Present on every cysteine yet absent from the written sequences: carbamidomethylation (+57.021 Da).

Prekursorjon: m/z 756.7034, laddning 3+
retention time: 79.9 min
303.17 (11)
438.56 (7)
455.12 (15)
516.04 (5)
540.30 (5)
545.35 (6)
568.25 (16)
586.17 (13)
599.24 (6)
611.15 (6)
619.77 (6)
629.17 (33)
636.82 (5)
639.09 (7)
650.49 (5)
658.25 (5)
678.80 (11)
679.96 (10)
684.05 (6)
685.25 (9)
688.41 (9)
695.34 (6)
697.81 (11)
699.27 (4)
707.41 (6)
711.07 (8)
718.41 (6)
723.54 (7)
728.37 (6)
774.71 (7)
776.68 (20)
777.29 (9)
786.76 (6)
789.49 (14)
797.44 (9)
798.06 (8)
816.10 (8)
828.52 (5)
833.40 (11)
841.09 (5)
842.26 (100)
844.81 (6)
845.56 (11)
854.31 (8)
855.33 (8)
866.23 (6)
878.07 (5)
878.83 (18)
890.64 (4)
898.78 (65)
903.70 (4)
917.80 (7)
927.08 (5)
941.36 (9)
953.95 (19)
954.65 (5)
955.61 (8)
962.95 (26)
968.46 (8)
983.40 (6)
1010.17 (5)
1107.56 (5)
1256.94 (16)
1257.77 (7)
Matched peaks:
303.17	y2
545.35	y4
789.49	y6
1256.94	y10
629.17	y10++
697.81	y11++
776.68	y13++
842.26	y14++
898.78	y15++
962.95	y16++
586.17	b5
688.41	y11-H2O++
455.12	b4-H2O
568.25	b5-H2O
699.27	b6-H2O
833.40	y14-NH3++ or y14-H2O++
1257.77	y10 iso1
Top candidate: ESQQLMASHPELKEDIEQR
Confidence: high, 99%
Formula: C94H154N28O35S
Calculated monoisotopic mass: 2267.0852 Da
Precursor error: +1.4 ppm
Matched intensity: 53%
Cleavages seen: 9 of 18
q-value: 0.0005

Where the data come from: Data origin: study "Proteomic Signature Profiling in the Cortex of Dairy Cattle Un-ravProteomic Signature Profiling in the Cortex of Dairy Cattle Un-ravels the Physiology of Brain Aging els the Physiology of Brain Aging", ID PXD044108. Sampled organism(s): Bos taurus. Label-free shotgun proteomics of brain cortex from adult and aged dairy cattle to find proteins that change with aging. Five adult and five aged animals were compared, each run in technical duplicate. Sample details: material: brain cortex; health: healthy; treatment: aged (16-24 years). Digestion enzyme: trypsin. The peptide ions were fragmented by CID; the mass spectrometer was LTQ Orbitrap. Fragments were measured at unit resolution, so match them within 0.5 m/z.